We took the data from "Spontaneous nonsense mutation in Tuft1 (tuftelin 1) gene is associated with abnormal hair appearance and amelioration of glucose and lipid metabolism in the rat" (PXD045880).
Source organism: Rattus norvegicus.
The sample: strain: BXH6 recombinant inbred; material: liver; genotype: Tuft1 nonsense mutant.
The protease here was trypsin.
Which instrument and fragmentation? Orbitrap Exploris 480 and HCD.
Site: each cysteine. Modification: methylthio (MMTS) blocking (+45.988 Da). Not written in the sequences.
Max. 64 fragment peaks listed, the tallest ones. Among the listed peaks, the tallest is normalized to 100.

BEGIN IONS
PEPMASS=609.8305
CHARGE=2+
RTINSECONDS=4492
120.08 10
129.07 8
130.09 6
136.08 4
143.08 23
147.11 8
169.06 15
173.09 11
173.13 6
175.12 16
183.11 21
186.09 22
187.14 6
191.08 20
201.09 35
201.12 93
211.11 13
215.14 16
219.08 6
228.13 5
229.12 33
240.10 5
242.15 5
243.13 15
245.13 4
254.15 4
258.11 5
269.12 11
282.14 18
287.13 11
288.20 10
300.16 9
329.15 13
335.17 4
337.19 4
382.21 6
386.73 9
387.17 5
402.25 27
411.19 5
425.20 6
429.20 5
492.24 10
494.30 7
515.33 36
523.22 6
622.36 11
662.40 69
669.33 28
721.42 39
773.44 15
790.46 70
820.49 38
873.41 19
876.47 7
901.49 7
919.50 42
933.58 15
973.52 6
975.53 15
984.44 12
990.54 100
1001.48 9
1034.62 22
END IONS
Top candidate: EVAEQFLNIR
How sure: confident, 99%
Mods: none
Monoisotopic mass: 1217.6404 Da
Mass error: +4.9 ppm
Bond coverage: 8 of 9
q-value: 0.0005
Species: Rattus norvegicus
Fragment annotation:
immonium F 120.08
int AE-CO 173.09
y1 175.12
int AE 201.09
a2 201.12
b2-H2O 211.11
int LN 228.13
b2 229.12
int EQ-H2O 240.10
int EQ 258.11
b3-H2O 282.14
y2 288.20
b3 300.16
int AEQ 329.15
y3 402.25
b4-H2O 411.19
b4 429.20
y4 515.33
y5 662.40
y6-NH3 773.44
y6 790.46
y7-H2O 901.49
y7 919.50
y8-NH3 973.52
y8 990.54
Probable second peptide in the scan: GQTLVVQFTVK/2 at m/z 610.36, with y1 147.11, b2 186.09, b3 287.13, y4 494.30, y5 622.36, y6 721.42, y7 820.49, y8 933.58, y9 1034.62